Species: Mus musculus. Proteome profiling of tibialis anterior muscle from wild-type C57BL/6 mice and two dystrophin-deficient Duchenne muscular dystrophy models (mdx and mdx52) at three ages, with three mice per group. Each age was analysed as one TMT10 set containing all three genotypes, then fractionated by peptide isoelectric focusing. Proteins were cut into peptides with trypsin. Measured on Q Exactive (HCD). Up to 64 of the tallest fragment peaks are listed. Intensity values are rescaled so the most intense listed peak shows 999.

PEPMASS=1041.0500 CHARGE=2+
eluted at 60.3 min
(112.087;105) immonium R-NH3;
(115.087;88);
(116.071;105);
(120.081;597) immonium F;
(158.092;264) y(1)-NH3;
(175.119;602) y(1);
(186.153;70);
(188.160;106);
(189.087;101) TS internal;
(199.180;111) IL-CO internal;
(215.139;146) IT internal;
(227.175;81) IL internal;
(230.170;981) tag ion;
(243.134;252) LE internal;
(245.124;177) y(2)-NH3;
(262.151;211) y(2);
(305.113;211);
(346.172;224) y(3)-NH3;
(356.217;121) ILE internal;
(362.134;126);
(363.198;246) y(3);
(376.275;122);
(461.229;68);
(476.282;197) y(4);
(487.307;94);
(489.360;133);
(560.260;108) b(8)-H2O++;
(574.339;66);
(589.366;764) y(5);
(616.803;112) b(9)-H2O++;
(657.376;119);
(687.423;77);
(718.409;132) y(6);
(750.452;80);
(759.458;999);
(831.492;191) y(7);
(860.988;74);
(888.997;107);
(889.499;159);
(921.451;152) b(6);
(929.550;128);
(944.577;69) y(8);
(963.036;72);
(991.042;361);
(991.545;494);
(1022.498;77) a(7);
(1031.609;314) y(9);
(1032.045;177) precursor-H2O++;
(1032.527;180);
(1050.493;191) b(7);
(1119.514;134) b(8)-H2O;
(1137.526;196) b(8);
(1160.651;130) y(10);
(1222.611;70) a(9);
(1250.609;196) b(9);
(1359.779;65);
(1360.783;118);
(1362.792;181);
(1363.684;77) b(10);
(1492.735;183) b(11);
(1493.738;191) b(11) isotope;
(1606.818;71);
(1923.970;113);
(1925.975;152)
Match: [TMT6plex]-GFGSDK[Succinyl]ESILELITSR
Estimated confidence: 0.90
Other possibilities: none
Modified residues: a TMT 6/10/11-plex tag on the N-terminus and succinylation on K6; Monoisotopic mass: 2080.0891 Da; Matched intensity: 62%; Measured neutral mass: 2080.085 Da; Stretches of unproven order: G1-K6